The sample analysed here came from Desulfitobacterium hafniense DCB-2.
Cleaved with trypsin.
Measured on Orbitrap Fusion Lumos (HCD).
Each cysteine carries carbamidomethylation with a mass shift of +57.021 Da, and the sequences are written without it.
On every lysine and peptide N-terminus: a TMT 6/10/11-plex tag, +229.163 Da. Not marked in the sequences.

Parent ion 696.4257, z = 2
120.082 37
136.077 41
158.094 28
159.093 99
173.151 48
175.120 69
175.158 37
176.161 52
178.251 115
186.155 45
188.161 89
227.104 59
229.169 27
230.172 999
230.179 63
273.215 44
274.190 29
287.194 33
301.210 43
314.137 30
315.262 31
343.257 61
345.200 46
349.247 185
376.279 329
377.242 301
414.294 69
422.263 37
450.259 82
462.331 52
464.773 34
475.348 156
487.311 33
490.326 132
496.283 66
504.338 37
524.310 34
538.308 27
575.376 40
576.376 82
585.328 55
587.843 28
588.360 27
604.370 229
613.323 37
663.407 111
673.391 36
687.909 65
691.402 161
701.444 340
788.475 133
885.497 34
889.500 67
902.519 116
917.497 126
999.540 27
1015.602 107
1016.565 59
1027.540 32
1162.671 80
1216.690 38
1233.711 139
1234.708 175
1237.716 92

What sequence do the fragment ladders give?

From precursor m/z 696.4257 and charge 2+, the neutral mass comes to 1390.837 Da.

y series (read from the C-terminus; start 19.018, water plus a proton):
y1 376.279: +357.261 = K(+229.16)
y2 475.348: +99.069 = V
y4 701.444: +226.096 = a gap that could be E + P
y5 788.475: +87.031 = S
y6 902.519: +114.044 = N
y7 1015.602: +113.083 = L/I
From the last y ion up to MH+: 376.24 = F with the terminal +229.16

b series | from N-terminus | start H+ (1.007):
b1 377.242: +376.235 = F with the terminal +229.16
b2 490.326: +113.084 = L/I
b3 604.370: +114.044 = N
b4 691.402: +87.032 = S
b6 917.497: +226.095 = a gap that could be E + P
b7 1016.565: +99.068 = V
Interval from the last b ion to the full peptide (MH+ less H2O): 357.27 = K(+229.16)

These steps get as far as FLNS<gap 226.095>VK, leaving the gaps open. L is written for L/I.

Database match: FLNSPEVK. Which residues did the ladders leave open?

The gap of 226.095 is PE, calculated 226.095.
Peptide mass: 1390.823 Da (calculated).

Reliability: near certain
What each peak is: 120.082 -> F immonium, 227.104 -> internal PE, 230.172 -> cleaved tag, 314.137 -> internal SPE, 349.247 -> a1, 376.279 -> y1, 377.242 -> b1, 462.331 -> a2, 475.348 -> y2, 490.326 -> b2, 576.376 -> a3, 604.370 -> b3, 663.407 -> a4, 673.391 -> b4-H2O, 687.909 -> parent-NH3++, 691.402 -> b4, 701.444 -> y4, 788.475 -> y5, 885.497 -> y6-NH3, 889.500 -> a6, 902.519 -> y6, 917.497 -> b6, 999.540 -> b7-NH3, 1015.602 -> y7, 1016.565 -> b7